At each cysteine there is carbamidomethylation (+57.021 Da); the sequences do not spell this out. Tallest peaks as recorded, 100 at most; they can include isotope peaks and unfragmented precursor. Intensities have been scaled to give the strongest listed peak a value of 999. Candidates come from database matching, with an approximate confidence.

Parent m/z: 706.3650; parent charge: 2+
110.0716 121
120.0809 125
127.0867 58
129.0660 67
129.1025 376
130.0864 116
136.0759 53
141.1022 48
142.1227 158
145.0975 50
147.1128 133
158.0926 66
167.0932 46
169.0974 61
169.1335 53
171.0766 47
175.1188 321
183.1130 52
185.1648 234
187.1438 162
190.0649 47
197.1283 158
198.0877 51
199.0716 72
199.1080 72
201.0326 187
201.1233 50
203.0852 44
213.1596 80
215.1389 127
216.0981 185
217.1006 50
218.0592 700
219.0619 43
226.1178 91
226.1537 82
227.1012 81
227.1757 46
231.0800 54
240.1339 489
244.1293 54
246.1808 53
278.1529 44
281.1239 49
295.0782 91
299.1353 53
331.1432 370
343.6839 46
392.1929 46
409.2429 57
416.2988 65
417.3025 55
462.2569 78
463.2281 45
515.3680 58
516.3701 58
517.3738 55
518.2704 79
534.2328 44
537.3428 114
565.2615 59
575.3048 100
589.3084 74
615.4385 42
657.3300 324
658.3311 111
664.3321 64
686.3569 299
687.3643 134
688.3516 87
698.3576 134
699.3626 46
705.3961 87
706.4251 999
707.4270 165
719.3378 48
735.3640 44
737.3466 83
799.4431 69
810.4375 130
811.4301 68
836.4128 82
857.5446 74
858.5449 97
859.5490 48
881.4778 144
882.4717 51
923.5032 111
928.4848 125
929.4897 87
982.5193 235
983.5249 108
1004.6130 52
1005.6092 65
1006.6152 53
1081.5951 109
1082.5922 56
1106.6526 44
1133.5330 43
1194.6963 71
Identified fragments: 147.1128: y1 +K, 246.1808: y2 +V, 409.2429: y3 +Y, 537.3428: y4 +K, 810.4375: y7 +SAD, 881.4778: y8 +A, 982.5193: y9 +T, 1081.5951: y10 +V, 218.0592: b2 +GC, 331.1432: b3 +L, 129.1025: y1-H2O, 130.0864: y1-NH3, 190.0649: a2, 136.0759: Y immonium, 219.0619: b2 isotope, 983.5249: y9 isotope, 1082.5922: y10 isotope
Peptide candidates:
1) GCLVTASADKYVK	0.99
Chemical formula: C61H102N16O20S | Error: -1.6 ppm | Matched intensity: 25% | Bonds covered: 9 of 12 | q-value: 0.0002 | Species: Homo sapiens | Residues whose order the peaks leave open: G1-C2, S7-D9

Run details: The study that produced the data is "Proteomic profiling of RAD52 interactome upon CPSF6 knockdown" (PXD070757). The sample was sourced from Homo sapiens. Cells lysed in HEPES/Triton buffer, anti-FLAG M2 agarose immunoprecipitation, SDS elution, short SDS-PAGE run, in-gel trypsin digestion, nanoLC-MS/MS on Q Exactive. Sample conditions: strain: HEK293T; material: cells; treatment: RAD52-FLAG bait; extract: anti-FLAG immunoprecipitation. Proteins were cut into peptides with trypsin. The fragmentation method was HCD, and the measurements were made on Q Exactive.